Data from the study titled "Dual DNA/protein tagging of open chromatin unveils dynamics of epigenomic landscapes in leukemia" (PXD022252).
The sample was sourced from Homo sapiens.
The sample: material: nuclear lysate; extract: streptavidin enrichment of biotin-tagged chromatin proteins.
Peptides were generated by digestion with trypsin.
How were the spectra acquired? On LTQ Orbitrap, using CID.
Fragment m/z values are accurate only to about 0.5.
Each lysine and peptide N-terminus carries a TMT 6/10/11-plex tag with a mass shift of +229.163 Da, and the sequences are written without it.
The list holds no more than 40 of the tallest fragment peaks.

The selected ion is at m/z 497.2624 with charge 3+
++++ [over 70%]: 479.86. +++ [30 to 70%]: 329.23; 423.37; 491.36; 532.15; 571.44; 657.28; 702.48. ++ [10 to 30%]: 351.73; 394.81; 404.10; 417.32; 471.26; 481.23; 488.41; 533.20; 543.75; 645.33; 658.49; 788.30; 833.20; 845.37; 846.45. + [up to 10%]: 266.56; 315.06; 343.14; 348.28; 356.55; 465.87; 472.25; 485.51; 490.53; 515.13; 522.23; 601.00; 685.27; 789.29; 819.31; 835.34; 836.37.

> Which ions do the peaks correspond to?
404.10: y3 +NDR | 532.15: y4 +Q | 266.56: y4^2+ | 645.33: y5 +L | 351.73: y6^2+ +G | 833.20: y7 +M | 417.32: y7^2+ | 471.26: b2 +QL | 657.28: b3 +W | 329.23: b3^2+ | 788.30: b4 +M | 394.81: b4^2+ | 845.37: b5 +G | 423.37: b5^2+ | 479.86: b6^2+ +L | 543.75: b7^2+ +Q | 601.00: b8^2+ +N | 515.13: y4-NH3 | 685.27: y6-NH3 | 491.36: p-H2O^3+ | 533.20: y4 isotope | 789.29: b4 isotope | 846.45: b5 isotope

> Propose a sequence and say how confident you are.
QLWMGLQNDR (firm, 99%)